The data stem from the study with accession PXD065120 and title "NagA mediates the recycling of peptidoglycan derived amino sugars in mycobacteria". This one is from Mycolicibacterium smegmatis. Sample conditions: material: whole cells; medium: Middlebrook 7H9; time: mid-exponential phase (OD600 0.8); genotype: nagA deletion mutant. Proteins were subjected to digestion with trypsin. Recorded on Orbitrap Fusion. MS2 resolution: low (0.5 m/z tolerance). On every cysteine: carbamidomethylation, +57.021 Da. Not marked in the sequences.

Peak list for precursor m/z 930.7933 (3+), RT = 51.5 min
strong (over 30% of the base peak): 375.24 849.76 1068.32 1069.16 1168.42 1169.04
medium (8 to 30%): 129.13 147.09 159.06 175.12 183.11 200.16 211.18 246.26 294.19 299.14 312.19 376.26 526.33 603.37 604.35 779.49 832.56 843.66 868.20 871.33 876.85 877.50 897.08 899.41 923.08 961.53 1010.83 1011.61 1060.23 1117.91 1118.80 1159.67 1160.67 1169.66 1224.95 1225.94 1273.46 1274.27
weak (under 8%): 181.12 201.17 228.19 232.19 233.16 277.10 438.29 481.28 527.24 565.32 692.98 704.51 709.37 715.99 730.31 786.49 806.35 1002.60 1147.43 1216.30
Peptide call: SGTPITVDVEGHGRHEELASDIDLSR (confident, 99%)
PTMs: none
Molecular formula: C116H188N36O44
Monoisotopic mass: 2789.3580 Da
Share of listed intensity explained: 33%
Backbone bonds with an ion: 12 of 25
Matched peaks:
175.12  y1
375.24  y3
603.37  y5
1118.80  y10
692.98  y12(2+)
868.20  y15(2+)
1010.83  y18(2+)
1068.32  y19(2+)
1117.91  y20(2+)
1168.42  y21(2+)
1224.95  y22(2+)
1273.46  y23(2+)
246.26  b3
730.31  b21(3+)
806.35  b23(3+)
228.19  b3-H2O
438.29  b5-H2O
376.26  y3 iso1
604.35  y5 iso1